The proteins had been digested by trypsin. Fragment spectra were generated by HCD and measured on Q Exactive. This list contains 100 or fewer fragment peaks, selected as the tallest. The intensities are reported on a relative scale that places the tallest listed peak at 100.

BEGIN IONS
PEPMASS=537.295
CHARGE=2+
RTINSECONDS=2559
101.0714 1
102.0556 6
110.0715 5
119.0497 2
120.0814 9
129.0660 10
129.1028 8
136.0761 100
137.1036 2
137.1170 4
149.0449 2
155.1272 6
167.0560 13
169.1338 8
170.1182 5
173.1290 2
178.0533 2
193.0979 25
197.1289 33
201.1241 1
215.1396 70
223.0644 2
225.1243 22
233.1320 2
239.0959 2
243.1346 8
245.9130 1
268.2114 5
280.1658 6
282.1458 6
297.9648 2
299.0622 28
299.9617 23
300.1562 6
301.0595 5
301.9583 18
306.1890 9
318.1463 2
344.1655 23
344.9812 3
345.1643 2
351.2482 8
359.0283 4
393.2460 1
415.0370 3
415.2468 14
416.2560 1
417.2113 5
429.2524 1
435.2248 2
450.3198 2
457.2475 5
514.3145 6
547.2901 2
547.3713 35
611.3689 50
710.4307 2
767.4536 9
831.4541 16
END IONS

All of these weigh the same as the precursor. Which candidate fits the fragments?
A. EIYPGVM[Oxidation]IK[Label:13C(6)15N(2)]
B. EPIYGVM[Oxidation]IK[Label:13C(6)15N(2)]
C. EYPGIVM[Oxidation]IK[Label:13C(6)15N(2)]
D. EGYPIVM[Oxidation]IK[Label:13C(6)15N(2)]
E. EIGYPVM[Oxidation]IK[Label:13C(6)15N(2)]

EIGYPVM[Oxidation]IK[Label:13C(6)15N(2)], choice E. b and y ions matched: 6 for A, 4 for B, 4 for C, 4 for D and 9 for E.

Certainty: 0.99
Ion assignments: 155.1272: y1 +K[Label:13C(6)15N(2)]; 268.2114: y2 +I; 415.2468: y3 +M[Oxidation]; 514.3145: y4 +V; 611.3689: y5 +P; 306.1890: y5^2; 831.4541: y7 +GY; 243.1346: b2 +EI; 300.1562: b3 +G; 137.1170: y1-H2O; 351.2482: y3-CH4SO; 450.3198: y4-CH4SO; 547.3713: y5-CH4SO; 710.4307: y6-CH4SO; 767.4536: y7-CH4SO; 225.1243: b2-H2O; 282.1458: b3-H2O; 102.0556: a1; 215.1396: a2; 169.1338: int(PV-CO); 197.1289: int(PV); 318.1463: int(GYP); 344.1655: int(PVM[Oxidation]); 417.2113: int(GYPV); 457.2475: int(PVM[Oxidation]I); 136.0761: immonium Y